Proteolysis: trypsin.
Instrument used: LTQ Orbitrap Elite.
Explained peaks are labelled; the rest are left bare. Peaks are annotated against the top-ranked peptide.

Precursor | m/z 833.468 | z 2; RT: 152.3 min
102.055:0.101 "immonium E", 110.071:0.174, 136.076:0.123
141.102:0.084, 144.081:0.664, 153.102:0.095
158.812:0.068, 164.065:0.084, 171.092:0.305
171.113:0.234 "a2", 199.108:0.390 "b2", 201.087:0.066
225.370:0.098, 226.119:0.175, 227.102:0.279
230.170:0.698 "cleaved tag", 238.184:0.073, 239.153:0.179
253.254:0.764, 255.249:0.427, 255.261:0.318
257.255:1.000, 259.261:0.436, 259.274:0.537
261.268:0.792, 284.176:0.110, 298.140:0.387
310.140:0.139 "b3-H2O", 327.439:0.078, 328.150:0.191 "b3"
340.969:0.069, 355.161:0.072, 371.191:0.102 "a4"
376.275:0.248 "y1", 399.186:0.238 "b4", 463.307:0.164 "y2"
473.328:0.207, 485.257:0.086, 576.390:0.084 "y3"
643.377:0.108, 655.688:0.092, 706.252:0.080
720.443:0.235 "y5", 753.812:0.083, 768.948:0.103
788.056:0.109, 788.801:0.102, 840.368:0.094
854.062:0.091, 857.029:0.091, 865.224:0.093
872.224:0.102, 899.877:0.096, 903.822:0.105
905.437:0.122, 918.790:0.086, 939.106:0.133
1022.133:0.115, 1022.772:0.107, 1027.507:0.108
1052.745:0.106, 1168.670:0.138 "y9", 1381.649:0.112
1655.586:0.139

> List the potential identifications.
- TPEAVTSFLSGLSK(tmt) (confidence 99%)

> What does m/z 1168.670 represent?
The identity of the m/z 1168.670 peak is y9: the last 9 residues (TSFLSGLSK), charge 1+.

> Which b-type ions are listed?
b2, b3 and b4.

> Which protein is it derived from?
Patched 1 (MGAL_10B005736, A0A8B6DY98), residues 1246 to 1259.

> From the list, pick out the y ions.
y1, y2, y3, y5 and y9.